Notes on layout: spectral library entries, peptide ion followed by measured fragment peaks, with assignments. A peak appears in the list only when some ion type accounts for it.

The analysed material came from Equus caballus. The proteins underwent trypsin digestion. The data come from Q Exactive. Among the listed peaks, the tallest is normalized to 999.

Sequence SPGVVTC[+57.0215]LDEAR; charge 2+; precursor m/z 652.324
102.056 342 immonium E
155.082 439 internal-PG
157.098 704 a2
158.093 229 y1-NH3
173.129 185 internal-VT-CO
175.119 422 y1
185.093 368 b2
201.124 207 internal-VT
224.103 210 b3-H2O
242.114 999 b3
246.156 217 y2
254.150 281 internal-PGV
313.188 526 a4
341.182 313 b4
375.199 247 y3
763.340 264 y6
864.389 759 y7
963.460 762 y8
1119.547 320 y10
Reliability: 99%